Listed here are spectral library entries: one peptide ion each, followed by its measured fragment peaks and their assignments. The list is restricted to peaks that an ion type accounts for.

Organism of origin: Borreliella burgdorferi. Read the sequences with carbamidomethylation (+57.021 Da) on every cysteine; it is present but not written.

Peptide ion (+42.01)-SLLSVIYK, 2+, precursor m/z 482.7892
• 84.081 <78> (immonium K-NH3)
• 86.097 <100> (immonium L/I)
• 102.055 <9> (a1)
• 129.103 <63> (y1-H2O)
• 130.087 <33> (y1-NH3)
• 136.076 <41> (immonium Y)
• 147.113 <62> (y1)
• 243.134 <14> (b2)
• 292.166 <11> (y2-H2O)
• 310.177 <85> (y2)
• 314.208 <37> (internal-LLS)
• 423.261 <30> (y3)
• 443.251 <45> (b4)
• 514.325 <6> (a5)
• 522.330 <23> (y4)
• 542.320 <28> (b5)
• 655.402 <6> (b6)
Confidence: almost certain

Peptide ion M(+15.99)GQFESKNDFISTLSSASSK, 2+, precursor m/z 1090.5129
• 120.081 <16> (immonium F)
• 129.102 <11> (y1-H2O)
• 234.145 <16> (y2)
• 269.125 <13> (b3-CH4SO)
• 321.178 <28> (y3)
• 333.123 <31> (b3)
• 392.215 <18> (y4)
• 479.247 <25> (y5)
• 545.238 <10> (b5-CH4SO)
• 566.279 <39> (y6)
• 679.363 <21> (y7)
• 780.412 <20> (y8)
• 867.443 <65> (y9)
• 924.455 <10> (y17 2+)
• 980.526 <21> (y10)
• 1058.515 <100> (prec-CH4SO 2+)
• 1081.505 <14> (prec-H2O 2+)
• 1082.008 <20> (prec-NH3 2+)
• 1127.595 <23> (y11)
• 1200.500 <10> (b10)
• 1242.622 <18> (y12)
• 1249.581 <12> (b11-CH4SO)
• 1313.584 <18> (b11)
• 1356.665 <49> (y13)
• 1484.760 <18> (y14)
• 1571.790 <38> (y15)
• 1700.836 <24> (y16)
• 1847.902 <15> (y17)
Confidence: almost certain